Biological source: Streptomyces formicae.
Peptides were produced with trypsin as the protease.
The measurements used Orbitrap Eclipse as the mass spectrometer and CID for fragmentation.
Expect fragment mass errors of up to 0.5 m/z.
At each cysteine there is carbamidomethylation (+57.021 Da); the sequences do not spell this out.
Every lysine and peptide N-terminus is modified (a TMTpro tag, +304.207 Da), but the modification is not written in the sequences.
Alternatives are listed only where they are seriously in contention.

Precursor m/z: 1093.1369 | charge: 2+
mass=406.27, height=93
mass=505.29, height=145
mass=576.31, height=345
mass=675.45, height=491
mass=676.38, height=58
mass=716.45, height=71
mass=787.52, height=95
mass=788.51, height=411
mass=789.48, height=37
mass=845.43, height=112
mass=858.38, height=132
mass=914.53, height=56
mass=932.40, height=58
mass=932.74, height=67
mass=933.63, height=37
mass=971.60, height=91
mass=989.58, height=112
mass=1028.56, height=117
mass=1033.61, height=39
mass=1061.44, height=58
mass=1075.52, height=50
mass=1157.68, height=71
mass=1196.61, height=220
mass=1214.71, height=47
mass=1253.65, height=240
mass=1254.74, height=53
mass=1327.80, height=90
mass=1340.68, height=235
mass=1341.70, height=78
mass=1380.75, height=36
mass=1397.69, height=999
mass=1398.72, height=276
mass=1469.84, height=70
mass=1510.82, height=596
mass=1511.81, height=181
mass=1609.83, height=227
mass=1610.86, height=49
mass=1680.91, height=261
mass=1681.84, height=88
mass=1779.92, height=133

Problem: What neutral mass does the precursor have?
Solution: The neutral mass is 2184.259 Da, from (m/z − 1.00728) × 2.

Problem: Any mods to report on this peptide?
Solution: No reportable modification.

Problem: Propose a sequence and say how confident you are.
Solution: TVAVIGSGPAGLAAAQQLTR (near certain)

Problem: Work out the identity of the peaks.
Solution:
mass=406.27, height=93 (b1)
mass=505.29, height=145 (b2)
mass=576.31, height=345 (b3)
mass=675.45, height=491 (b4)
mass=676.38, height=58 (b4 isotope)
mass=716.45, height=71 (y6)
mass=787.52, height=95 (y7)
mass=788.51, height=411 (b5)
mass=789.48, height=37 (b5 isotope)
mass=845.43, height=112 (b6)
mass=858.38, height=132 (y8)
mass=914.53, height=56 (b7-H2O)
mass=932.40, height=58 (?)
mass=932.74, height=67 (b7)
mass=933.63, height=37 (b7 isotope)
mass=971.60, height=91 (y9 or b8-H2O)
mass=989.58, height=112 (b8)
mass=1028.56, height=117 (y10)
mass=1033.61, height=39 (?)
mass=1061.44, height=58 (?)
mass=1075.52, height=50 (?)
mass=1157.68, height=71 (b10)
mass=1196.61, height=220 (y12)
mass=1214.71, height=47 (b11)
mass=1253.65, height=240 (y13)
mass=1254.74, height=53 (y13 isotope)
mass=1327.80, height=90 (b12)
mass=1340.68, height=235 (y14)
mass=1341.70, height=78 (y14 isotope)
mass=1380.75, height=36 (?)
mass=1397.69, height=999 (y15)
mass=1398.72, height=276 (?)
mass=1469.84, height=70 (b14)
mass=1510.82, height=596 (y16)
mass=1511.81, height=181 (y16 isotope)
mass=1609.83, height=227 (y17)
mass=1610.86, height=49 (y17 isotope)
mass=1680.91, height=261 (y18)
mass=1681.84, height=88 (y18 isotope)
mass=1779.92, height=133 (y19 or b17-NH3)

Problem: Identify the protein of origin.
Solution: Glutamate synthase subunit beta (J4032_26290, A0ABY3WS64), residues 146 to 165; it is shared, with other genes numbering 1.